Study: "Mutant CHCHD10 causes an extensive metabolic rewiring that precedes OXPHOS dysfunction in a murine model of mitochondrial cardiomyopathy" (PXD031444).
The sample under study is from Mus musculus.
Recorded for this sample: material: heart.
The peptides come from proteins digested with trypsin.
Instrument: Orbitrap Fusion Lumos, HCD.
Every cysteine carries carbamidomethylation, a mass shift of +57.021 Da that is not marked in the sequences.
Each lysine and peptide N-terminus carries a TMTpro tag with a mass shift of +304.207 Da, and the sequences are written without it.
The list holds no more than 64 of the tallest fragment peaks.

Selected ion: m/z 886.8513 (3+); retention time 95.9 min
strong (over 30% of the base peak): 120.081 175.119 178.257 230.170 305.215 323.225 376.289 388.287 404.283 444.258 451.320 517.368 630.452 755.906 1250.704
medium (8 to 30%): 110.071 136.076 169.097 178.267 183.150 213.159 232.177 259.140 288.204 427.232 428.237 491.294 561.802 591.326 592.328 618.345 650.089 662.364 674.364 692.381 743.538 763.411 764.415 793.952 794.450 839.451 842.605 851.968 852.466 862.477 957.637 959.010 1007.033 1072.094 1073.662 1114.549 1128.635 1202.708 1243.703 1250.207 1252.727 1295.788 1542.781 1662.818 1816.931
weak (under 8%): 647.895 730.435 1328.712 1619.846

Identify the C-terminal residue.
Residue: arginine (R).

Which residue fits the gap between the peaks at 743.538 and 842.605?
The gap comes to 99.067. The residue that fits is valine (V), residue mass 99.068.

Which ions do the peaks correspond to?
y1 at 175.119, y4 at 444.258, y5 at 591.326, y6 at 662.364, y7 at 763.411, y8 at 862.477, y9++ at 647.895, y11++ at 793.952, y13 at 1816.931, b1 at 404.283, b2 at 517.368, b3 at 630.452, b4 at 743.538, b5 at 842.605, b6 at 957.637, y2-NH3 at 259.140, y4-NH3 at 427.232, a1 at 376.289, PA internal at 169.097, LV internal at 213.159, F immonium at 120.081, Y immonium at 136.076, whole tag at 305.215, y11++ iso1 at 794.450

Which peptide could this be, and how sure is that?
1. VLLLVDDEYKVTAFPATR [99%]

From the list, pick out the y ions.
y1, y4, y5, y6, y7, y8, y9, y11 and y13.

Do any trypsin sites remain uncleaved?
The chain stayed uncut after K10, which makes 1.

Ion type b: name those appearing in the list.
b1, b2, b3, b4, b5 and b6.